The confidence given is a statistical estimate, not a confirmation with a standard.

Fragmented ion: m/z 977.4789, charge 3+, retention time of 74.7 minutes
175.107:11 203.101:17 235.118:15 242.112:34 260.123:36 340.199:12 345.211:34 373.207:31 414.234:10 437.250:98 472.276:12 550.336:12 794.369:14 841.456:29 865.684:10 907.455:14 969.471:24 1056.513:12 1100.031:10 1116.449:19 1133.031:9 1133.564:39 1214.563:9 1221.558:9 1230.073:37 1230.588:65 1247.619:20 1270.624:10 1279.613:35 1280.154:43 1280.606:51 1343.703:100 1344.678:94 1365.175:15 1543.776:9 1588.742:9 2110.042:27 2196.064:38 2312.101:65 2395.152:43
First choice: TTGIVM(+15.99)DSGDGVTHTVPIYEGYALPHAI (0.90)
Elemental formula: C130H200N32O43S
Monoisotopic mass: 2929.4168 Da
Explained intensity: 62%
Bond coverage: 12 of 27
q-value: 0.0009
Observed mass: 2929.415 Da
Peptide ends: one end was not made by the enzyme
Assignments: [(1343.703, "y12+"), (437.250, "y4+"), (2312.101, "y22+"), (2395.152, "y23-CH4SO+"), (1133.564, "y10+"), (1230.073, "y23++"), (260.123, "b3+"), (1279.613, "y24++"), (345.211, "a4+"), (242.112, "b3-H2O+"), (373.207, "b4+"), (841.456, "y8+"), (2110.042, "y20+"), (1247.619, "b24++"), (203.101, "b2+"), (235.118, "internal-PH"), (794.369, "b16++"), (340.199, "y3+"), (472.276, "b5+"), (550.336, "y5+"), (175.107, "a2+"), (1270.624, "y24-H2O++")]

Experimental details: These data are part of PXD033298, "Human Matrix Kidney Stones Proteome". The sample was prepared from Homo sapiens. The sample: material: kidney matrix stone; clinical group: nephrolithiasis; extract: guanidine HCl/EDTA protein extract, tryptic digest. Peptides were produced with trypsin as the protease. Instrument | Orbitrap Fusion.